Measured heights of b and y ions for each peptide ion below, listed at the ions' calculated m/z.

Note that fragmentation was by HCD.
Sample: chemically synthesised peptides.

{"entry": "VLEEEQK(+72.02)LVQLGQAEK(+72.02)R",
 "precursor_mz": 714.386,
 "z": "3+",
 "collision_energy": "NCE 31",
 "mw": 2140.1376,
 "mz": [175.119, 213.160, 288.161, 375.235, 437.243, 464.735, 471.245, 504.278, 521.277, 575.315, 703.373, 707.407, 728.346, 760.395, 873.479, 900.479, 928.462, 1001.537, 1041.546, 1100.606, 1140.615],
 "rel_int": [100, 50, 4, 18, 6, 10, 11, 39, 7, 62, 27, 4, 34, 86, 58, 2, 42, 46, 10, 25, 10],
 "label": ["y1", "b2", "y4^2", "y2", "y7^2", "b7^2", "b4", "y3", "b8^2", "y4", "y5", "y11^2", "b6", "y6", "y7", "y14^2", "b7", "y8", "b8", "y9", "b9"]}

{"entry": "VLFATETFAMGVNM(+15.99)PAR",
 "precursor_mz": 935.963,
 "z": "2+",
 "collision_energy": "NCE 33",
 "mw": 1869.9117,
 "mz": [175.119, 213.160, 343.209, 360.228, 431.265, 604.287, 760.377, 891.418, 962.455, 1109.523, 1210.571, 1339.613, 1440.661, 1511.698],
 "rel_int": [46, 100, 35, 42, 16, 37, 54, 34, 50, 41, 45, 32, 26, 17],
 "label": ["y1", "b2", "y3", "b3", "b4", "y5", "y7", "y8", "y9", "y10", "y11", "y12", "y13", "y14"]}

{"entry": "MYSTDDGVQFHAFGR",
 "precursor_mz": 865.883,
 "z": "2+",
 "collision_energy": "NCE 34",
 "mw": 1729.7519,
 "mz": [175.119, 232.140, 295.111, 379.209, 382.143, 450.246, 509.764, 567.278, 587.305, 598.218, 734.373, 862.432, 961.500, 1018.522, 1133.549, 1248.576, 1349.623, 1436.655],
 "rel_int": [45, 50, 67, 75, 24, 100, 14, 8, 97, 6, 85, 81, 18, 92, 52, 40, 20, 42],
 "label": ["y1", "y2", "b2", "y3", "b3", "y4", "y9^2", "y10^2", "y5", "b5", "y6", "y7", "y8", "y9", "y10", "y11", "y12", "y13"]}

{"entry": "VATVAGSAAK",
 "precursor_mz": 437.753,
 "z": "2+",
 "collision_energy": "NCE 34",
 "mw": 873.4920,
 "mz": [147.113, 171.113, 218.150, 272.160, 302.177, 371.229, 442.266, 586.320, 657.357],
 "rel_int": [96, 18, 100, 5, 9, 9, 6, 11, 6],
 "label": ["y1", "b2", "y2", "b3", "y7^2", "b4", "b5", "b7", "b8"]}

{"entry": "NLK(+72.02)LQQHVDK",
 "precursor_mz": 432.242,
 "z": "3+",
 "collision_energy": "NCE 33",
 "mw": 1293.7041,
 "mz": [147.113, 181.108, 228.134, 249.637, 262.140, 361.208, 399.229, 428.250, 434.238, 498.267, 534.296, 626.326, 754.384, 867.468],
 "rel_int": [100, 5, 85, 7, 79, 39, 8, 26, 17, 68, 33, 28, 62, 52],
 "label": ["y1", "y3^2", "b2", "y4^2", "y2", "y3", "b6^2", "b3", "y7^2", "y4", "y8^2", "y5", "y6", "y7"]}

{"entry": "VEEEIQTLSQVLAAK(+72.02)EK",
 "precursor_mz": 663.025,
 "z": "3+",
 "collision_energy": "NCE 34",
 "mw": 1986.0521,
 "mz": [147.113, 229.118, 276.155, 358.161, 366.219, 476.271, 487.203, 547.309, 600.288, 618.346, 728.346, 731.430, 829.394, 830.498, 942.478, 958.557, 1045.589, 1158.673, 1256.637, 1259.721],
 "rel_int": [18, 36, 12, 10, 4, 34, 27, 53, 16, 77, 14, 100, 21, 42, 7, 12, 36, 7, 2, 6],
 "label": ["y1", "b2", "y2", "b3", "y6^2", "y3", "b4", "y4", "b5", "y5", "b6", "y6", "b7", "y7", "b8", "y8", "y9", "y10", "b11", "y11"]}

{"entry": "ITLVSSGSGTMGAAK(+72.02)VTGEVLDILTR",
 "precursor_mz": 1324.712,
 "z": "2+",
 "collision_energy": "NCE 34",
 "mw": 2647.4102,
 "mz": [175.119, 215.139, 276.167, 328.223, 389.251, 502.335, 617.362, 730.446, 829.514, 1015.578, 1116.626, 1215.694, 1415.810, 1486.848, 1557.885, 1614.906, 1745.947, 1846.994, 1904.016],
 "rel_int": [35, 33, 9, 21, 29, 100, 19, 23, 31, 50, 91, 51, 44, 55, 12, 69, 18, 13, 11],
 "label": ["y1", "b2", "y2", "b3", "y3", "y4", "y5", "y6", "y7", "y9", "y10", "y11", "y12", "y13", "y14", "y15", "y16", "y17", "y18"]}

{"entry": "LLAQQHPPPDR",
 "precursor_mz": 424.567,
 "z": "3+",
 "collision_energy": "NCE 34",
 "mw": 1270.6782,
 "mz": [175.119, 227.175, 242.629, 290.146, 291.156, 359.685, 387.199, 423.714, 484.251, 487.744, 523.262, 579.804, 581.304, 718.363, 846.422, 974.480, 1045.517],
 "rel_int": [24, 6, 3, 1, 8, 7, 6, 1, 21, 1, 11, 4, 100, 14, 5, 1, 1],
 "label": ["y1", "b2", "y4^2", "y2", "y5^2", "y6^2", "y3", "y7^2", "y4", "y8^2", "y9^2", "y10^2", "y5", "y6", "y7", "y8", "y9"]}

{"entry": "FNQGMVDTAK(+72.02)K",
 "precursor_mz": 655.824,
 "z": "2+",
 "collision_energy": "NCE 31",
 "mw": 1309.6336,
 "mz": [147.113, 262.119, 347.229, 390.177, 418.266, 432.728, 447.199, 519.314, 525.268, 578.239, 582.290, 634.341, 677.308, 733.409, 864.450, 921.471, 1049.530, 1163.573],
 "rel_int": [37, 79, 52, 16, 25, 2, 12, 47, 8, 3, 1, 85, 1, 55, 51, 100, 19, 5],
 "label": ["y1", "b2", "y2", "b3", "y3", "y7^2", "b4", "y4", "y9^2", "b5", "y10^2", "y5", "b6", "y6", "y7", "y8", "y9", "y10"]}

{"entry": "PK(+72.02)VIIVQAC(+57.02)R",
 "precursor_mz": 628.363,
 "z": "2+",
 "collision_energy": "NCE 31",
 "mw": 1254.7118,
 "mz": [175.119, 298.176, 397.245, 406.187, 510.329, 623.413, 722.481, 850.540],
 "rel_int": [65, 100, 76, 3, 12, 9, 1, 3],
 "label": ["y1", "b2", "b3", "y3", "b4", "b5", "b6", "b7"]}

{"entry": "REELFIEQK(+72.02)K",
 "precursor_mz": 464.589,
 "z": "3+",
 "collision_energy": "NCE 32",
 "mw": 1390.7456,
 "mz": [147.113, 208.100, 238.147, 286.151, 302.669, 347.229, 359.211, 415.194, 475.287, 489.287, 528.278, 604.330, 675.346, 717.414, 788.430, 864.483, 917.473],
 "rel_int": [30, 2, 4, 1, 1, 30, 16, 48, 23, 5, 83, 58, 100, 26, 14, 4, 1],
 "label": ["y1", "b3^2", "y3^2", "b2", "y4^2", "y2", "y5^2", "b3", "y3", "y7^2", "b4", "y4", "b5", "y5", "b6", "y6", "b7"]}

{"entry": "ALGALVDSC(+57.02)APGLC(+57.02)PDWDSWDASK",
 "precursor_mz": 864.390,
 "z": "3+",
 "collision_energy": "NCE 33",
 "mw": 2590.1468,
 "mz": [147.113, 185.128, 234.145, 242.150, 305.182, 313.187, 420.209, 426.271, 525.340, 603.757, 606.288, 640.366, 683.772, 693.320, 727.398, 808.347, 817.351, 887.429, 958.466, 994.427, 1055.519, 1109.453, 1112.541, 1206.506, 1225.625, 1366.537, 1633.695],
 "rel_int": [21, 9, 12, 100, 14, 22, 13, 13, 10, 13, 9, 8, 11, 27, 2, 22, 8, 6, 22, 23, 18, 18, 15, 80, 5, 15, 7],
 "label": ["y1", "b2", "y2", "b3", "y3", "b4", "y4", "b5", "b6", "y10^2", "y5", "b7", "y11^2", "y6", "b8", "y7", "y14^2", "b9", "b10", "y8", "b11", "y9", "b12", "y10", "b13", "y11", "y14"]}